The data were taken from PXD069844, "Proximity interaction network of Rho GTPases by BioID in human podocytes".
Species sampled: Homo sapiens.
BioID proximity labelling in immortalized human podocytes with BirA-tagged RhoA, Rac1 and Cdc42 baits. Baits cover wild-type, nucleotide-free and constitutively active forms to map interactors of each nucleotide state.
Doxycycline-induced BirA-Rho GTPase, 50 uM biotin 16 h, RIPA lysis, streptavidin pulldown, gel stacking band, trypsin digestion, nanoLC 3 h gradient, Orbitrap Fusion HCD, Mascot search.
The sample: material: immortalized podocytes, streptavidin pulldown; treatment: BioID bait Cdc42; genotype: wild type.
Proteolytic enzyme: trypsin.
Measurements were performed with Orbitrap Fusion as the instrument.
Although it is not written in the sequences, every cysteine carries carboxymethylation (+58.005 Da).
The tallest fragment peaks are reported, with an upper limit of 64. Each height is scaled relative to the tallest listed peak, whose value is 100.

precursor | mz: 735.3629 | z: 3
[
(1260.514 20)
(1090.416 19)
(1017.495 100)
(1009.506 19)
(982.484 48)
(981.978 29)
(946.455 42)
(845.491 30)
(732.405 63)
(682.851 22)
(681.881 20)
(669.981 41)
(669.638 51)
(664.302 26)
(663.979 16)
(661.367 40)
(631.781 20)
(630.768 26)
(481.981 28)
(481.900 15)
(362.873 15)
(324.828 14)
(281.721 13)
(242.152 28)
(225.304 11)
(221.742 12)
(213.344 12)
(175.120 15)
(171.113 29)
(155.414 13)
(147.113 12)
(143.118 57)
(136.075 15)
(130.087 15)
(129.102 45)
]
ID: AVAAGNSCRQEDVIATANLSR - good, 90%
Modifications: only the fixed ones
Monoisotopic mass: 2203.0651 Da
Error: +0.8 ppm
Explained intensity: 52%
Cleavages seen: 8 of 20
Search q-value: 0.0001
Observed mass: 2203.067 Da
Order not shown by the fragments: A1-V2, G5-D12, T16-S20
Peaks accounted for:
  1017.495 y19++
  732.405 y7+
  143.118 a2+
  982.484 y18++ iso1
  946.455 y17++
  661.367 y6+
  845.491 y8+
  981.978 y18++
  171.113 b2+
  242.152 b3+
  630.768 b12++
  175.120 y1+